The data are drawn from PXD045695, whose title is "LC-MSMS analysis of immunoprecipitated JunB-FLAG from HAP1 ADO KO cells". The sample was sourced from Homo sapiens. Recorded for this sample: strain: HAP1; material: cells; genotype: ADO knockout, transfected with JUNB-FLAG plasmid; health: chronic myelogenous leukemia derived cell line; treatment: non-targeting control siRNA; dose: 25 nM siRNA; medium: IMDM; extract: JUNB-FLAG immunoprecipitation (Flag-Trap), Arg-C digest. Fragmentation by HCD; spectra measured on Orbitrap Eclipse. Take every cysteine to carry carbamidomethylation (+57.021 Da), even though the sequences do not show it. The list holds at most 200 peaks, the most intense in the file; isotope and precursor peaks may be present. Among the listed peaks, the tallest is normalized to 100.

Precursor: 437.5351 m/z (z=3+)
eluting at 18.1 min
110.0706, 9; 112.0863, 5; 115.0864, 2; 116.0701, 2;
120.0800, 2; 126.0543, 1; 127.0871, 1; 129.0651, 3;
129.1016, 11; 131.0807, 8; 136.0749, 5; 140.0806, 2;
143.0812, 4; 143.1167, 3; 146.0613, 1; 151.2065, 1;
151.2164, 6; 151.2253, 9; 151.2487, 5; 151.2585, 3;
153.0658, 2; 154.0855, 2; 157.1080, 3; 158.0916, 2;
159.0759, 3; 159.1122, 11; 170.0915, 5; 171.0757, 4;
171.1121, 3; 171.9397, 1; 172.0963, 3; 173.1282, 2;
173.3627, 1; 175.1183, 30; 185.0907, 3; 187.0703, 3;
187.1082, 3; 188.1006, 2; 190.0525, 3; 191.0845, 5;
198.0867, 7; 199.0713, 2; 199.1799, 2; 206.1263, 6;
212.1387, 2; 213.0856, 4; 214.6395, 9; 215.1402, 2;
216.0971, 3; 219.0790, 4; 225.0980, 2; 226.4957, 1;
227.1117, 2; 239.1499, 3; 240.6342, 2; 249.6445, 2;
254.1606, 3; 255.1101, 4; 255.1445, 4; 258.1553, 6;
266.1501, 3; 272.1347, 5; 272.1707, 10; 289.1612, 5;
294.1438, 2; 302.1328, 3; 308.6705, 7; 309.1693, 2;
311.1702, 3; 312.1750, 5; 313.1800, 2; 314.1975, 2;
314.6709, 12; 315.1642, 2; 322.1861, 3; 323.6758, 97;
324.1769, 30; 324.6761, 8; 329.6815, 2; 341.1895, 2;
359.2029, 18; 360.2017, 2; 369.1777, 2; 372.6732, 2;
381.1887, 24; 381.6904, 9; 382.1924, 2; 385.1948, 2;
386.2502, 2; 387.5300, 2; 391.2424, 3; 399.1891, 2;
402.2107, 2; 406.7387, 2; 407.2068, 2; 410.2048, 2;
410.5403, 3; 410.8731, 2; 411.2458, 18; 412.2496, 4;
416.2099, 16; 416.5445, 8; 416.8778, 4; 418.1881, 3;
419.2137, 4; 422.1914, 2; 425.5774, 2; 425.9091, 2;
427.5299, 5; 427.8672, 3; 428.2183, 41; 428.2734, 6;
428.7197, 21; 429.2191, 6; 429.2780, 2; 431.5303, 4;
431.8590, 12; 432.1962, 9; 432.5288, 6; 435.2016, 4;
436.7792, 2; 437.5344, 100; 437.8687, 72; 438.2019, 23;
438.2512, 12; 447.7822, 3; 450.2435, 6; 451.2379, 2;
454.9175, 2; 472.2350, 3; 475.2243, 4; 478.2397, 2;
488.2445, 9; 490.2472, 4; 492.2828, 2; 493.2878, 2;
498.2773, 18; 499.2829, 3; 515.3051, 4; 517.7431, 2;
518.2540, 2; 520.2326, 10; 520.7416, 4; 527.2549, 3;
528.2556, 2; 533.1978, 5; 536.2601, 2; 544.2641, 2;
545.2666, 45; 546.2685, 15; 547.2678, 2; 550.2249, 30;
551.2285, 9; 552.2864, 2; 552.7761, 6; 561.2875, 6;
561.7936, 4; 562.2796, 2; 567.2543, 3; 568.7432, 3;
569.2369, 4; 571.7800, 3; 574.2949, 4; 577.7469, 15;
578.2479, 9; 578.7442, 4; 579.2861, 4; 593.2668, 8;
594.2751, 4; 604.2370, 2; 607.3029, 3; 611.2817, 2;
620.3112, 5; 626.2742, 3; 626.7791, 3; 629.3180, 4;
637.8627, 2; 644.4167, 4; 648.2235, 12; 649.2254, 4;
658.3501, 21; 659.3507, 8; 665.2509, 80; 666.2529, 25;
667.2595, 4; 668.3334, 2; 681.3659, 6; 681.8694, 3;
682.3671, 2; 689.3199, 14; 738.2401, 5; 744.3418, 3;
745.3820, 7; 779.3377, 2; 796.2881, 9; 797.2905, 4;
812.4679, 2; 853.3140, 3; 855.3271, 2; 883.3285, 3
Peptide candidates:
1) RDYDDMSPRR | 99%
Chemical formula: C52H83N19O19S; Precursor mass error: +0.1 ppm; Matched intensity: 56%; Backbone bonds with an ion: 8 of 9; Species: Homo sapiens; Precursor neutral mass: 1309.583 Da
Identified fragments: 175.12 (y1 +R), 428.27 (y3 +PR), 214.64 (y3^2), 515.31 (y4 +S), 258.16 (y4^2), 323.68 (y5^2 +M), 381.19 (y6^2 +D), 520.23 (y8^2 +YD), 577.75 (y9^2 +D), 272.13 (b2 +RD), 435.20 (b3 +Y), 550.22 (b4 +D), 665.25 (b5 +D), 796.29 (b6 +M), 883.33 (b7 +S), 568.74 (b9^2 +PR), 157.11 (y1-H2O), 158.09 (y1-NH3), 411.25 (y3-NH3), 206.13 (y3-NH3^2), 498.28 (y4-NH3), 249.64 (y4-NH3^2), 629.32 (y5-NH3), 314.67 (y5-H2O^2), 315.16 (y5-NH3^2), 744.34 (y6-NH3), 372.67 (y6-NH3^2), 569.24 (y9-NH3^2), 255.11 (b2-NH3), 533.20 (b4-NH3), 648.22 (b5-NH3), 407.21 (a3), 855.33 (a7), 431.53 (prec-H2O^3), 431.86 (prec-NH3^3), 437.53 (prec^3), 185.09 (SP internal), 191.08 (MS-CO internal), 219.08 (MS internal), 254.16 (PR internal), 341.19 (SPR internal), 472.24 (MSPR internal), 112.09 (immonium R-NH3), 136.07 (immonium Y), 215.14 (y3^2 M+1), 324.18 (y5^2 M+1), 324.68 (y5^2 M+2), 381.69 (y6^2 M+1), 382.19 (y6^2 M+2), 412.25 (y3-NH3 M+1), 429.28 (y3 M+1), 432.20 (prec-NH3^3 M+1), 432.53 (prec-NH3^3 M+2), 437.87 (prec^3 M+1), 438.20 (prec^3 M+2), 499.28 (y4-NH3 M+1), 551.23 (b4 M+1), 578.25 (y9^2 M+1), 578.74 (y9^2 M+2), 649.23 (b5-NH3 M+1), 666.25 (b5 M+1), 667.26 (b5 M+2), 797.29 (b6 M+1)